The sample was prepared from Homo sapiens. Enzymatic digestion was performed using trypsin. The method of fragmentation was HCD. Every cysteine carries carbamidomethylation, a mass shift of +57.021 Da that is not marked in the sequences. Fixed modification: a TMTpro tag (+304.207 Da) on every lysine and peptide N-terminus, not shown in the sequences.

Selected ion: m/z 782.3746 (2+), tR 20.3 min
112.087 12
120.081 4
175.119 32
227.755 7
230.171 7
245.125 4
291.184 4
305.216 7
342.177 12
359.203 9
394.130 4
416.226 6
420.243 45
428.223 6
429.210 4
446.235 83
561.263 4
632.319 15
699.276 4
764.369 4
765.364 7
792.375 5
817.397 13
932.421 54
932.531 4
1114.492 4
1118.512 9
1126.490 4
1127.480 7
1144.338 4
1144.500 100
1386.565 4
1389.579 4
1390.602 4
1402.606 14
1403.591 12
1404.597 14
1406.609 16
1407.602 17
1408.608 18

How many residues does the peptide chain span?
11 residues.

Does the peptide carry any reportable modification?
No reportable modification.

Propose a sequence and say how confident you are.
DPDANWDSPSR
Confidence: firm

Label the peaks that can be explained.
ion	m/z
imm(R-NH3)	112.087
y1	175.119
y2-NH3	245.125
tag ion	305.216
y3-NH3	342.177
y3	359.203
b1	420.243
y4-H2O	428.223
y4-NH3	429.210
y4	446.235
y5	561.263
b3	632.319
int PDANWD	699.276
b5	817.397
y8	932.421
b7	1118.512
y10-H2O	1126.490
y10-NH3	1127.480
y10	1144.500

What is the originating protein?
AF4/FMR2 family member 4 (AFF4, Q9UHB7), residues 215 to 225.

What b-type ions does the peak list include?
b1, b3, b5 and b7.

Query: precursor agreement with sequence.
The expected m/z is 782.3716, making the error +3.9 ppm.